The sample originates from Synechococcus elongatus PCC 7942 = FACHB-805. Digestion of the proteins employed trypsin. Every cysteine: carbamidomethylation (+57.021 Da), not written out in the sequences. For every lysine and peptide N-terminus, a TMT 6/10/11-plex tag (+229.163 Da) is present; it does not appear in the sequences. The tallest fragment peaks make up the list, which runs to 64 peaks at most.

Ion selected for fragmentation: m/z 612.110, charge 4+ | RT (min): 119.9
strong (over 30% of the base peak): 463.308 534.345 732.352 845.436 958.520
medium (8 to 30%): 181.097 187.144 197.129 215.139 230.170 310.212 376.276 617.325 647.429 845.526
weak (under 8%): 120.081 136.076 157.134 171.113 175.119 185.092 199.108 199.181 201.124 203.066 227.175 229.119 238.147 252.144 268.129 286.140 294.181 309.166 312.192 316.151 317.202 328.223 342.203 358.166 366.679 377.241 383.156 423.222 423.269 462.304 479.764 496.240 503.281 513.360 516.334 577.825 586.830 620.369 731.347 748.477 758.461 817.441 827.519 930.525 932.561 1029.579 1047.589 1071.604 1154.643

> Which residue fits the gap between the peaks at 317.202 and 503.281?
Here the gap is 186.079, a match for tryptophan (W) with its residue mass of 186.079.

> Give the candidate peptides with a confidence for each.
#1 SWNDLLLTLLDSPTIASK (prob. 0.99)

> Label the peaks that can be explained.
376.28,y1
463.31,y2
534.35,y3
647.43,y4
748.48,y5
845.53,y6
423.27,y6²⁺
932.56,y7
1047.59,y8
317.20,b1
503.28,b2
617.33,b3
732.35,b4
845.44,b5
958.52,b6
1071.60,b7
516.33,y3-H2O
827.52,y6-H2O
1029.58,y8-H2O
1154.64,b8-H2O
817.44,a5
930.53,a6
171.11,PT-CO internal
181.10,PT-H2O internal
185.09,SP internal
187.14,LT-CO internal
197.13,LT-H2O internal
199.11,PT internal
199.18,LL-CO internal
201.12,DL-CO internal
203.07,DS internal
215.14,LT internal
227.18,LL internal
229.12,DL internal
268.13,SPT-H2O internal
286.14,SPT internal
294.18,PTI-H2O internal
310.21,LLT-H2O internal
312.19,PTI internal
316.15,LDS internal
328.22,LLT internal
342.20,DLL internal
230.17,whole tag